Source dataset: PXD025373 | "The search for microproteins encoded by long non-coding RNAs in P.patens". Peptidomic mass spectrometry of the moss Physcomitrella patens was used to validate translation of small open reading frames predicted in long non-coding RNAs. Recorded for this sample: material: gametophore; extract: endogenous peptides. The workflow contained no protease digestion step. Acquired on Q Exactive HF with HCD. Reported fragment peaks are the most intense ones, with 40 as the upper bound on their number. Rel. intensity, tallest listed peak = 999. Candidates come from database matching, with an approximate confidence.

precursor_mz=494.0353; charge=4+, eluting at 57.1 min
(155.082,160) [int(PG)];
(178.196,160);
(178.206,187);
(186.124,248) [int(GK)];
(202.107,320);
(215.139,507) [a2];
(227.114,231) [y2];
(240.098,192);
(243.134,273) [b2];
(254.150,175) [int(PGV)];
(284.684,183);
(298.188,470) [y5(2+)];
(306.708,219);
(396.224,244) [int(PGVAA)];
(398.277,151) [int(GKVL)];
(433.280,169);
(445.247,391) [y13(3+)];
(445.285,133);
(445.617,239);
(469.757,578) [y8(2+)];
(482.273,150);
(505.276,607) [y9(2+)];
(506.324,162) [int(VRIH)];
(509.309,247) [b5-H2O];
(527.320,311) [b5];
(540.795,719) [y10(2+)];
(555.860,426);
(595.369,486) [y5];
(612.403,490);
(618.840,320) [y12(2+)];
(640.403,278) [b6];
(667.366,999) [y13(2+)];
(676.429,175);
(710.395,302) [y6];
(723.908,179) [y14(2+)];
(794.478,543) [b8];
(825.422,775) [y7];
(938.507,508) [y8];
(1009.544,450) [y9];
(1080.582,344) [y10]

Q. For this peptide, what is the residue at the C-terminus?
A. Alanine, written A.

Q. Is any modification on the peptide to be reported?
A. Modifications to report: none.

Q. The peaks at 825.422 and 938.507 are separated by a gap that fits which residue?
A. The spacing of 113.085 matches leucine or isoleucine (L/I), whose residue mass is 113.084.

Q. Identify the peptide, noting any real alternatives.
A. LEGKVLPGVAALDDVRIHA
Conf.: confident
Other candidates: n/a

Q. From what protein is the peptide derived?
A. Phosphoglycerate kinase (LOC112290663, A0A7I4AIP7), residues 579 to 597 (not unique: other genes encoding it, 1).